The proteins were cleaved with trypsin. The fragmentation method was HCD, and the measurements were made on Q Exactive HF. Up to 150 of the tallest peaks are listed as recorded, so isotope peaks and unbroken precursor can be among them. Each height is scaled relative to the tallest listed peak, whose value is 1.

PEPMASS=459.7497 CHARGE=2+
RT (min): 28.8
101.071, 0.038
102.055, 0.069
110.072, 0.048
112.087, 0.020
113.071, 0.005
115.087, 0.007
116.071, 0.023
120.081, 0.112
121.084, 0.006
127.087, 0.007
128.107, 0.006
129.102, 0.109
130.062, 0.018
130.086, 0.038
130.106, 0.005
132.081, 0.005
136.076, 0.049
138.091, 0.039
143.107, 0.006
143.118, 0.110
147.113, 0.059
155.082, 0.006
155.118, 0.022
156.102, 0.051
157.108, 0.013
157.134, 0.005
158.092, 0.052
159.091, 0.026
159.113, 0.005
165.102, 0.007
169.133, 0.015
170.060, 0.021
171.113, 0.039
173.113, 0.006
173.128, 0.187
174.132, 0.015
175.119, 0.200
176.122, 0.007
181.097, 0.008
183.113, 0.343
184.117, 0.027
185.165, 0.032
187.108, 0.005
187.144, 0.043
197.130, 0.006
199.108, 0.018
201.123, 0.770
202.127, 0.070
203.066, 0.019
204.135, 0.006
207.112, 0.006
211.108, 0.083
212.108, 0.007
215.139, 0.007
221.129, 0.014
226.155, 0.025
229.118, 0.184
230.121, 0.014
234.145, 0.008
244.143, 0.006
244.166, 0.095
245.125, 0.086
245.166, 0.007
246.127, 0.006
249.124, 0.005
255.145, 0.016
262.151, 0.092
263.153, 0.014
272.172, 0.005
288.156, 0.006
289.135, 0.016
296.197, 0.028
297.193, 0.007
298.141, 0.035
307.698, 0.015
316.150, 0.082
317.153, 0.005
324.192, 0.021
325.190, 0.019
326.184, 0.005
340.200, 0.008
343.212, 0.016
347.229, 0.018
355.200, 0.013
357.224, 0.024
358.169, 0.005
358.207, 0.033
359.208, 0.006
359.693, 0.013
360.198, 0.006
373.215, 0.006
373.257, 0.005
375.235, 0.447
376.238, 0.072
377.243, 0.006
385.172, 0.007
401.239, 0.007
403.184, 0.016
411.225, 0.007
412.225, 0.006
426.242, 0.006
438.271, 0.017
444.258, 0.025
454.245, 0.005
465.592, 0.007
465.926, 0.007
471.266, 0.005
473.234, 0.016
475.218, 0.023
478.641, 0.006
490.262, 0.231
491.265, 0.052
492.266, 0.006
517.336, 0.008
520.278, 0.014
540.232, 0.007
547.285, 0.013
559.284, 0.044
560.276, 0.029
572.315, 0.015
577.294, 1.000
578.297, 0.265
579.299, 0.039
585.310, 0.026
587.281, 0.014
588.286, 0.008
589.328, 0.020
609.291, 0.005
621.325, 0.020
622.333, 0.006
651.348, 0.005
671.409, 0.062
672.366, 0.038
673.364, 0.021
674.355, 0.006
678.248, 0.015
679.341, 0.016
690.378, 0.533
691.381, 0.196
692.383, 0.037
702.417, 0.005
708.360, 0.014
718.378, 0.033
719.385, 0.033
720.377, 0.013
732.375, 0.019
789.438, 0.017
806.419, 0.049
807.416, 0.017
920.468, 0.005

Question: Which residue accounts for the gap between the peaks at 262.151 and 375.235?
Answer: Spacing 113.084 -> leucine or isoleucine (L/I), residue mass 113.084.

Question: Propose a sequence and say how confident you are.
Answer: EVISDLSR (99%)

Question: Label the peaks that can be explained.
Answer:
175.119: y1
262.151: y2
375.235: y3
490.262: y4
577.294: y5
690.378: y6
229.118: b2
157.108: y1-18
158.092: y1-17
244.143: y2-18
245.125: y2-17
357.224: y3-18
358.207: y3-17
473.234: y4-17
559.284: y5-18
672.366: y6-18
211.108: b2-18
324.192: b3-18
411.225: b4-18
102.055: a1
201.123: a2
203.066: internal SD
298.141: internal ISD-18
316.150: internal ISD
403.184: internal SDLS
112.087: imm R-17
176.122: y1 M+1
202.127: a2 M+1
230.121: b2 M+1
246.127: y2-17 M+1
263.153: y2 M+1
317.153: internal ISD M+1
359.208: y3-17 M+1
376.238: y3 M+1
377.243: y3 M+2
491.265: y4 M+1
492.266: y4 M+2
578.297: y5 M+1
579.299: y5 M+2
673.364: y6-18 M+1
691.381: y6 M+1
692.383: y6 M+2

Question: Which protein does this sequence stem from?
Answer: Innexin inx2 (Inx2, Q9V427), residues 344 to 351.

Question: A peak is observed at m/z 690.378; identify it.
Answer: m/z 690.378 is assigned as y6, that is, the last 6 residues (ISDLSR), charge 1+.

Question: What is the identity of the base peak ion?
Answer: m/z 577.294 is assigned as y5, that is, the last 5 residues (SDLSR), charge 1+.